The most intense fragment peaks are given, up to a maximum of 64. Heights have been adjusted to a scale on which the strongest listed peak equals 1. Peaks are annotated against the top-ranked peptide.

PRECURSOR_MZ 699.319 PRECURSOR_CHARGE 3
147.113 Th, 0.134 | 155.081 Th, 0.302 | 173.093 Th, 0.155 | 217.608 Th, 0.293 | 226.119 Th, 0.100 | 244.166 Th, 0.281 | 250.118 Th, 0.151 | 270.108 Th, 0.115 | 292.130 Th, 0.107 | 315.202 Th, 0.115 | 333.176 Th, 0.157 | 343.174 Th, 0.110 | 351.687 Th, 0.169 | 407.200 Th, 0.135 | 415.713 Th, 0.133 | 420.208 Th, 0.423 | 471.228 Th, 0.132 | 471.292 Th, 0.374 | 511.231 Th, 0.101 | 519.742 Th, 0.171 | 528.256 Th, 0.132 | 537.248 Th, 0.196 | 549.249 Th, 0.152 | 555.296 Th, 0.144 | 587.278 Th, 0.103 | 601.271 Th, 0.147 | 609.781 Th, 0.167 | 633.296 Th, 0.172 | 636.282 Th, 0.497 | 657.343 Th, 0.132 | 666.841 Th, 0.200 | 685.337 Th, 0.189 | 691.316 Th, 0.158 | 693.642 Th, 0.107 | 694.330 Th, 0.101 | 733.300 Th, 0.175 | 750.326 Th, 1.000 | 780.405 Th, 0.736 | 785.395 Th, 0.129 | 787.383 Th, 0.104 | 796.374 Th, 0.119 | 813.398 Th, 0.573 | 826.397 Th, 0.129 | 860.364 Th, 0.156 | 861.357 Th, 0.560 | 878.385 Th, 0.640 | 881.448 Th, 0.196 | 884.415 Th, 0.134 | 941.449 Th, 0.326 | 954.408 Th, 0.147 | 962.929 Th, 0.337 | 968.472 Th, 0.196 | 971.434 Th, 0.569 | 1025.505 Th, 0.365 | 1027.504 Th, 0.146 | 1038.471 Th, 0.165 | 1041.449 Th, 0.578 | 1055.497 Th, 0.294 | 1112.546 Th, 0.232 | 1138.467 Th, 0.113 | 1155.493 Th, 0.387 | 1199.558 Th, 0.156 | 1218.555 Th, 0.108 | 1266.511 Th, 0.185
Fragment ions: 147.113 y1 +K, 333.176 y3 +GE, 420.208 y4 +S, 549.249 y5 +E, 636.282 y6 +S, 750.326 y7 +N, 878.385 y8 +Q, 1041.449 y9 +Y, 1155.493 y10 +N, 971.434 y16^2+, 155.081 b2 +GP, 685.337 b6, 343.174 b6^2+, 813.398 b7 +Q, 407.200 b7^2+, 941.449 b8 +Q, 471.228 b8^2+, 1055.497 b9 +N, 528.256 b9^2+, 1218.555 b10 +Y, 609.781 b10^2+, 733.300 y7-NH3, 860.364 y8-H2O, 861.357 y8-NH3, 1138.467 y10-NH3, 1266.511 y11-NH3, 962.929 y16-NH3^2+, 796.374 b7-NH3, 1038.471 b9-NH3, 519.742 b9-NH3^2+, 601.271 b10-NH3^2+, 657.343 a6, 1027.504 a9, 693.642 p-NH3^3+, 292.130 internal YQ, 787.383 internal PRNYQQ
Possible peptides:
1. GPPRNYQQNYQNSESGEK, probability 99%
Mods: none
Formula: C87H130N28O33
Calculated mass: 2094.9355 Da
Bonds covered: 12 of 17
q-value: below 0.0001
From protein: Y-box-binding protein 1 (Ybx1, P62960)
Protein positions: 151-168
Species: Mus musculus
Precursor neutral mass: 2094.935 Da

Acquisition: The biological material was derived from Mus musculus. Conditions of this sample: strain: NRAS-mutated mouse melanoma cells; material: cultured melanoma cells; medium: HAM F-12 with 10% fetal bovine serum; extract: anti-ARAF immunoprecipitation, on-bead tryptic digest. Proteins were cut into peptides with trypsin. Fragmentation by HCD; spectra measured on Q Exactive HF-X.